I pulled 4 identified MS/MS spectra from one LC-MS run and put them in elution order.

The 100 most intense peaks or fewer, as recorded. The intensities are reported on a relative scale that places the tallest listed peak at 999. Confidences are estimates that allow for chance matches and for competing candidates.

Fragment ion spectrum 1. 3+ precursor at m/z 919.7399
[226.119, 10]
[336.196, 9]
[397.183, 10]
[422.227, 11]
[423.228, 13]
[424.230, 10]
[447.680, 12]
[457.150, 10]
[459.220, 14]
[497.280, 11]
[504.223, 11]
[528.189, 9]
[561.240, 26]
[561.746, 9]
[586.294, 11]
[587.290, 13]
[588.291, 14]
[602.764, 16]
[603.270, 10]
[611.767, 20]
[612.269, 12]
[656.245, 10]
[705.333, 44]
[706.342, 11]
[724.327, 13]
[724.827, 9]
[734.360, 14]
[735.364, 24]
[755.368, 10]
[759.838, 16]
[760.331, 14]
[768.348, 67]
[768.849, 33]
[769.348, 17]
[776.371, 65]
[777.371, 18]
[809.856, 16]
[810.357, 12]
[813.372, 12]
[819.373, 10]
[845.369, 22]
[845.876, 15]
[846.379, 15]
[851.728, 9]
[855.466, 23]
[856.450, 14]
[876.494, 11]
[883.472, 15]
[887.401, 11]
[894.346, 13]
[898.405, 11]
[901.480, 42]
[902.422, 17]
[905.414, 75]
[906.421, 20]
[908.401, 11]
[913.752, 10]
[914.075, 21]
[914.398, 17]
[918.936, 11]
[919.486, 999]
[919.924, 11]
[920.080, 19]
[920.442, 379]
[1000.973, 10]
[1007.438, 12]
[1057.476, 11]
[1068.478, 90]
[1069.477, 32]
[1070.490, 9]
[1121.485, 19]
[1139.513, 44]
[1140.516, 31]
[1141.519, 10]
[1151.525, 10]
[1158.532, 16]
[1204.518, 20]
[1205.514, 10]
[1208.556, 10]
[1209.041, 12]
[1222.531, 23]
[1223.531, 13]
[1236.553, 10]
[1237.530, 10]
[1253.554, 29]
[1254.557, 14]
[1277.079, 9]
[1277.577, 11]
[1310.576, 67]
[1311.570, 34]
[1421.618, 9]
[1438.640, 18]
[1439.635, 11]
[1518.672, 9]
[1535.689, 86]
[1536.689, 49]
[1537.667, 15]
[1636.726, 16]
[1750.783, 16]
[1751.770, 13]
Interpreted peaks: int PQ 226.12 | int PQGN 397.18 | b8²⁺ 447.68 | b4 457.15 | b9²⁺ 504.22 | b5 528.19 | b10²⁺ 561.24 | b10²⁺+i 561.75 | b11-H2O²⁺ 602.76 | b11-H2O²⁺+i 603.27 | b11²⁺ 611.77 | b11²⁺+i 612.27 | b6 656.25 | y6 705.33 | y6+i 706.34 | b13²⁺ 724.33 | b13²⁺+i 724.83 | y14-NH3²⁺ 759.84 | y14²⁺ 768.35 | y14²⁺+i 768.85 | y14²⁺+2i 769.35 | y7 776.37 | y7+i 777.37 | b15²⁺ 809.86 | b15²⁺+i 810.36 | b16²⁺ 845.37 | b16²⁺+i 845.88 | b16²⁺+2i 846.38 | y23³⁺ 851.73 | y8-H2O 887.40 | b8 894.35 | precursor-CH4SO³⁺ 898.41 | y8 905.41 | y8+i 906.42 | precursor-NH3³⁺ 914.08 | y18²⁺ 1000.97 | b9 1007.44 | b10-CH4SO 1057.48 | y9 1068.48 | y9+i 1069.48 | b10 1121.49 | y10 1139.51 | y10+i 1140.52 | y10+2i 1141.52 | b11-CH4SO 1158.53 | b11-H2O 1204.52 | b11-H2O+i 1205.51 | y22²⁺ 1208.56 | b11 1222.53 | b11+i 1223.53 | y11 1253.55 | y11+i 1254.56 | y23²⁺ 1277.08 | y23²⁺+i 1277.58 | y12 1310.58 | y12+i 1311.57 | y13-NH3 1421.62 | y13 1438.64 | y13+i 1439.64 | y14-NH3 1518.67 | y14 1535.69 | y14+i 1536.69 | y15 1636.73 | y16 1750.78
Rank 1: GM[Oxidation]HDAQTHLNTPQGNAYEAGC[Carbamidomethyl]EIAR
Confidence: firm, 99%
Lower-ranked matches: none in contention

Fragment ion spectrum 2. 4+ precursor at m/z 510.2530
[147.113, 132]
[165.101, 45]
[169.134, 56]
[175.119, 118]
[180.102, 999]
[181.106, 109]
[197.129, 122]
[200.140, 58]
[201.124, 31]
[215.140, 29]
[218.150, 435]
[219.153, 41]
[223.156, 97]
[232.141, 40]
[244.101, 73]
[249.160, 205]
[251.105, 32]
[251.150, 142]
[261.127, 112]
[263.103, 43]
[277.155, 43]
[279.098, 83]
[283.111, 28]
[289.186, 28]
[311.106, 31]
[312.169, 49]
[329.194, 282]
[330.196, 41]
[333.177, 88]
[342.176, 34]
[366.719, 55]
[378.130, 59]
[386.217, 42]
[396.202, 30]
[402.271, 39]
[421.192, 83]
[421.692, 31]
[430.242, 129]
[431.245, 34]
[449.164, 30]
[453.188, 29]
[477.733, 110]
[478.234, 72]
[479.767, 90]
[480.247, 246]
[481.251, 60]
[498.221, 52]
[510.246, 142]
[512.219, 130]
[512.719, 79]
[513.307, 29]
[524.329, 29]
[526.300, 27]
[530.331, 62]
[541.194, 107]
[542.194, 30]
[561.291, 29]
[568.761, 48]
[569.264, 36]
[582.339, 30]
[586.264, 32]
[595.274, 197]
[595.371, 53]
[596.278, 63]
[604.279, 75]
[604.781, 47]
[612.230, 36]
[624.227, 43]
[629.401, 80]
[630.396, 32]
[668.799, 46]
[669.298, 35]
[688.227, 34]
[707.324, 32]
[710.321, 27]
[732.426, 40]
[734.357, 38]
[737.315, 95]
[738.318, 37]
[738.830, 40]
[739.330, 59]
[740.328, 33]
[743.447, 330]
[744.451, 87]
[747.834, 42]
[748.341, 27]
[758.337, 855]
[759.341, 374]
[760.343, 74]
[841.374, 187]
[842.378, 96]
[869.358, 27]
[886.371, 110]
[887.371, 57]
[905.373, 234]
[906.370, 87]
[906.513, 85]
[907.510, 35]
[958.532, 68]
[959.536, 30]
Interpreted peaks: y3²⁺ 165.10 | y1 175.12 | a2 223.16 | y2 232.14 | b2 251.15 | y3-NH3 312.17 | y3 329.19 | y3+i 330.20 | a3 386.22 | b3-H2O 396.20 | y4 430.24 | y4+i 431.25 | b9²⁺ 512.22 | b9²⁺+i 512.72 | y5-NH3 526.30 | b10²⁺ 568.76 | b10²⁺+i 569.26 | y6-H2O 582.34 | b5 586.26 | b11-H2O²⁺ 595.27 | b11²⁺ 604.28 | b11²⁺+i 604.78 | b12²⁺ 668.80 | b12²⁺+i 669.30 | b13-H2O²⁺ 710.32 | b14-H2O²⁺ 738.83 | b14-NH3²⁺ 739.33 | b14²⁺ 747.83 | b14²⁺+i 748.34 | b8 886.37 | b8+i 887.37
Rank 1: HLYGDNADHIAETGLTPGR as its M+1 isotope
Confidence: good, 90%
Lower-ranked matches: none in contention
Looks chimeric with: LM[Oxidation]YDFDAK/2 at m/z 509.73, with y1 147.11 | y2 218.15 | b2 261.13 | y3 333.18 | y4 480.25 | y6 758.34 | y7 905.37

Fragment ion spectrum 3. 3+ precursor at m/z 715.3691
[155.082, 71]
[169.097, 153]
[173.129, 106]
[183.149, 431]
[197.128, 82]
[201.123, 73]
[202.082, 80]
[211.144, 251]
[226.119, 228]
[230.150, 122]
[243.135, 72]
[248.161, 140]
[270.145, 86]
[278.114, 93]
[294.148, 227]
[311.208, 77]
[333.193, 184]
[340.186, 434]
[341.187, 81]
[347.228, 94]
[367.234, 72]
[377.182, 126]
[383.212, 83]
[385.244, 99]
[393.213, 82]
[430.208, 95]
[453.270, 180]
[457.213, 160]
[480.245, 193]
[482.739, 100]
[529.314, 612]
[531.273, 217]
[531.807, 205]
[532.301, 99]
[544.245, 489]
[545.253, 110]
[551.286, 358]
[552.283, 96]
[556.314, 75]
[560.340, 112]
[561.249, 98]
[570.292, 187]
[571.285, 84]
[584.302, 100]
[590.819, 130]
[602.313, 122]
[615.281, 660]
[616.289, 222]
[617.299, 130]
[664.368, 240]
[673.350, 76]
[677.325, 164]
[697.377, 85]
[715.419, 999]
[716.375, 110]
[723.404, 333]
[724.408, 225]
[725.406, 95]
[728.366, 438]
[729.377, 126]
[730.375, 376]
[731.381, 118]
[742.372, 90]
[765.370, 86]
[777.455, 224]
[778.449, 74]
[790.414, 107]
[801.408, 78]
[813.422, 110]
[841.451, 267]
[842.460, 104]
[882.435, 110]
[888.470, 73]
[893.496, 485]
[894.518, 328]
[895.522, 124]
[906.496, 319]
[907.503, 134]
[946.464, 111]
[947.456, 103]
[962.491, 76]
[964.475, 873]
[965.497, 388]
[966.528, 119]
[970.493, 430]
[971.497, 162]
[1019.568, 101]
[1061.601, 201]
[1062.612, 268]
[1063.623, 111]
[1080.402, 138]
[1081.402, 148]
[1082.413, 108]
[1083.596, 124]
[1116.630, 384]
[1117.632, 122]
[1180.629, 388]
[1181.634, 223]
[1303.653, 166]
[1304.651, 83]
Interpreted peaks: y2-CH4SO 230.15 | b3-H2O 270.15 | y2 294.15 | int PIE 340.19 | int PIE+i 341.19 | int LIAS 385.24 | y3-CH4SO 393.21 | int PIEL 453.27 | y3 457.21 | y4-CH4SO 480.25 | b9²⁺ 482.74 | b5 531.27 | y4 544.25 | y4+i 545.25 | y5-CH4SO 551.29 | b6-H2O 584.30 | y10²⁺ 590.82 | b6 602.31 | y5 615.28 | y5+i 616.29 | y6-CH4SO 664.37 | y6 728.37 | b7 730.38 | b7+i 731.38 | y7-CH4SO 777.46 | y7 841.45 | y7+i 842.46 | y8-CH4SO 906.50 | y8-CH4SO+i 907.50 | b9-H2O 946.46 | b9 964.48 | y8 970.49 | y8+i 971.50 | y10-CH4SO 1116.63 | y10-CH4SO+i 1117.63 | y10 1180.63 | y10+i 1181.63 | b12 1303.65 | b12+i 1304.65
Rank 1: SSIDKAQYAPIELIASYM[Oxidation]K
Confidence: firm, 99%
Lower-ranked matches: none in contention

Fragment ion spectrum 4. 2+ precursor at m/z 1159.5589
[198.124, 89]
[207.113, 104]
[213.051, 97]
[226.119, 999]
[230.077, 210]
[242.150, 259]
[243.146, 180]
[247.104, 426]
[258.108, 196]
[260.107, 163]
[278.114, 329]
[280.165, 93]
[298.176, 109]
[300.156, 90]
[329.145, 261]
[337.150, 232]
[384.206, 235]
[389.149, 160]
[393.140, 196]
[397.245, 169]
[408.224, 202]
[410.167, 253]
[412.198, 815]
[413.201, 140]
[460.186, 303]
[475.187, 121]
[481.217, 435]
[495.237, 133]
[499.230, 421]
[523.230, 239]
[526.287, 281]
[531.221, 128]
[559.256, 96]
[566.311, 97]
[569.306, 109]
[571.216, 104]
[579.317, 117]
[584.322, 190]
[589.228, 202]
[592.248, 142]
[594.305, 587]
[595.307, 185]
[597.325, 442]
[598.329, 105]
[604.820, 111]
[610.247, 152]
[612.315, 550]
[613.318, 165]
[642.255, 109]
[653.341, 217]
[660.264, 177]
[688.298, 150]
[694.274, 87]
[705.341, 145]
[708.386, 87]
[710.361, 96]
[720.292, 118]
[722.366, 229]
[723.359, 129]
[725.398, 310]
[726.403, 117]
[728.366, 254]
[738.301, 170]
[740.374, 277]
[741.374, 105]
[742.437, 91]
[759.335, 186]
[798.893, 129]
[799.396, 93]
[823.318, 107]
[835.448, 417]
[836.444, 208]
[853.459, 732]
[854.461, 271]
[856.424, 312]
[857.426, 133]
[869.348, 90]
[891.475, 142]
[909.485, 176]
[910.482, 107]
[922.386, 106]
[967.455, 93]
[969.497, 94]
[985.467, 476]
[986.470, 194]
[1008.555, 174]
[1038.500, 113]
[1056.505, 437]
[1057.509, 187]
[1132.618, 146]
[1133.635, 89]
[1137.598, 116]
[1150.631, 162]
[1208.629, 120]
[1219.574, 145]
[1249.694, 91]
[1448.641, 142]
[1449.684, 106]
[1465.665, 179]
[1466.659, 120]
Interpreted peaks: y2-NH3 230.08 | b2 242.15 | y2 247.10 | int SLP-H2O 280.17 | int SLP 298.18 | int VEA 300.16 | int QEA 329.15 | int MQE 389.15 | y3-NH3 393.14 | int PTVV 397.25 | y3 410.17 | int PQW 412.20 | int PQW+i 413.20 | int EAMQ 460.19 | int PQWS 499.23 | int PTVVE 526.29 | int PTVVEA 597.33 | int PTVVEA+i 598.33 | y5 610.25 | int PQWSL 612.32 | int PQWSL+i 613.32 | b5 653.34 | y6-H2O 720.29 | b6-H2O 722.37 | y6 738.30 | b6 740.37 | b6+i 741.37 | b7-H2O 835.45 | b7-H2O+i 836.44 | b7 853.46 | b7+i 854.46 | y7 869.35 | b10-H2O 1132.62 | b10 1150.63 | b11 1249.69 | y13-NH3 1448.64 | y13 1465.67 | y13+i 1466.66
Rank 1: IQPQWSLPTVVEAMQEAYNN
Confidence: firm, 99%
Lower-ranked matches: none in contention

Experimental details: The sample was obtained from Segatella baroniae B14. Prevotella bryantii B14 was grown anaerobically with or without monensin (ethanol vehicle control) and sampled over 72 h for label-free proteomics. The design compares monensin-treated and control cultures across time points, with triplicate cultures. Sample conditions: strain: B14; material: cells; medium: M2-B. The digest was prepared with trypsin. Instrument used: Q Exactive HF. Fragmentation used: HCD.